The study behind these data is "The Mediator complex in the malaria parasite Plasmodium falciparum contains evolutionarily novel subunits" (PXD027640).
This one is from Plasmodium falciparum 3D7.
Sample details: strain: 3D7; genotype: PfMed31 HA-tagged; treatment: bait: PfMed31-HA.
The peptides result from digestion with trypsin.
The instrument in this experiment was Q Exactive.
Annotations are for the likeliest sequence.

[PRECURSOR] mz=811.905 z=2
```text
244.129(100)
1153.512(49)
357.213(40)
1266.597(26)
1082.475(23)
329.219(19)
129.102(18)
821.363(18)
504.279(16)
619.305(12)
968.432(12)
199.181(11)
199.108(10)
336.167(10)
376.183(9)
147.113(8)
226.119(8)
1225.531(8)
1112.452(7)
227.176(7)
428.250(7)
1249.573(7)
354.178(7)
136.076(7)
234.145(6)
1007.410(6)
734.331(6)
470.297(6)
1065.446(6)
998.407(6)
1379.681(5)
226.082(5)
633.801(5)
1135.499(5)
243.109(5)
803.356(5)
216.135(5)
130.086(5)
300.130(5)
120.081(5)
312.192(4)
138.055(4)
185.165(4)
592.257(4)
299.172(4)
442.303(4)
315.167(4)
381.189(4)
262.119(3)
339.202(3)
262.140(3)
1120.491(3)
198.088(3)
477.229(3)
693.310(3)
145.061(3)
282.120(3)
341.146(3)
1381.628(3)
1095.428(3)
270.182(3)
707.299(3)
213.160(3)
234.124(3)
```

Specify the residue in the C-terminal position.
K = lysine.

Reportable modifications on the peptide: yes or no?
Negative.

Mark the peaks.
120.081 is F immonium | 129.102 is y_1-H2O | 130.086 is y_1-NH3 | 145.061 is b_2 | 147.113 is y_1 | 185.165 is internal-VI-CO | 199.181 is internal-II-CO | 213.160 is internal-VI | 216.135 is a_3 | 226.119 is b_3-H2O | 227.176 is internal-II | 234.124 is internal-NF-CO | 244.129 is b_3 | 262.119 is internal-NF | 262.140 is y_2 | 270.182 is internal-GVI | 299.172 is internal-IAN | 329.219 is a_4 | 339.202 is b_4-H2O | 357.213 is b_4 | 376.183 is y_3 | 442.303 is a_5 | 470.297 is b_5 | 504.279 is y_4 | 619.305 is y_5 | 633.801 is y_11++ | 734.331 is y_6 | 803.356 is y_7-H2O | 821.363 is y_7 | 968.432 is y_8 | 1065.446 is y_9-NH3 | 1082.475 is y_9 | 1135.499 is y_10-H2O | 1153.512 is y_10 | 1249.573 is y_11-NH3 | 1266.597 is y_11 | 1379.681 is y_12

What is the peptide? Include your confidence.
  SGVIIANFSDDKNDK 99%

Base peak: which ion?
Ion: b_3. m/z: 244.129. Corresponds to the first 3 residues (SGV), charge 1+.

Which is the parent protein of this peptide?
Dolichyl-phosphate-mannose--protein mannosyltransferase, putative (PF3D7_1010700, Q8IJT8), residues 203 to 217.

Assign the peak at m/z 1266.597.
The peak at m/z 1266.597 belongs to y_11, i.e. the last 11 residues (IANFSDDKNDK), charge 1+.

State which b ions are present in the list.
b2, b3, b4 and b5.